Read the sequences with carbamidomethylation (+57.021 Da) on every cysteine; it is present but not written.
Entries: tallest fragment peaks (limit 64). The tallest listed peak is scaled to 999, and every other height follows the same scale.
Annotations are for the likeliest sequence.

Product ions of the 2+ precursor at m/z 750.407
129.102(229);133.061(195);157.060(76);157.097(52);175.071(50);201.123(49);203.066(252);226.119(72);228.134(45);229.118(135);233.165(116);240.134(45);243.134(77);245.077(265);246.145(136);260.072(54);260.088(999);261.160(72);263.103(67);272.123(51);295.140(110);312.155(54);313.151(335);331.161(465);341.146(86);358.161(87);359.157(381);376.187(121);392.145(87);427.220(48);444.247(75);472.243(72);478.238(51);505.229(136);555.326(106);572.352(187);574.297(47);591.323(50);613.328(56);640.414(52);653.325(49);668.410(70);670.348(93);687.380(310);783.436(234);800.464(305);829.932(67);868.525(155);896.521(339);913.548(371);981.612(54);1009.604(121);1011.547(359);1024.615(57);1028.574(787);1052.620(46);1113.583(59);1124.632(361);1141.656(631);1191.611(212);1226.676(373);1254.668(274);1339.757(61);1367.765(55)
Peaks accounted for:
mz,ion
129.102,int. GV-CO
133.061,y1
157.097,int. GV
175.071,a2
203.066,b2
228.134,y2-H2O
229.118,y2-NH3
246.145,y2
260.088,b3
272.123,int. DGV
331.161,a4
341.146,b4-H2O
359.157,b4
444.247,a5
472.243,b5
555.326,y5-NH3
572.352,y5
670.348,y6-NH3
687.380,y6
783.436,y7-NH3
800.464,y7
896.521,y8-NH3
913.548,y8
1011.547,y9-NH3
1028.574,y9
1124.632,y10-NH3
1141.656,y10
1226.676,a12
1254.668,b12
1339.757,a13
1367.765,b13
Top candidate: SDGVIDLIDRGIIN
ID confidence: very high
Molecular formula: C64H110N18O23
Bonds covered: 10 of 13
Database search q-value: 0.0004
Neutral mass: 1498.799 Da
Cleavage: one end was not made by the enzyme

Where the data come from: Organism of origin: Caenorhabditis elegans. The protein sample was treated with chymotrypsin for digestion.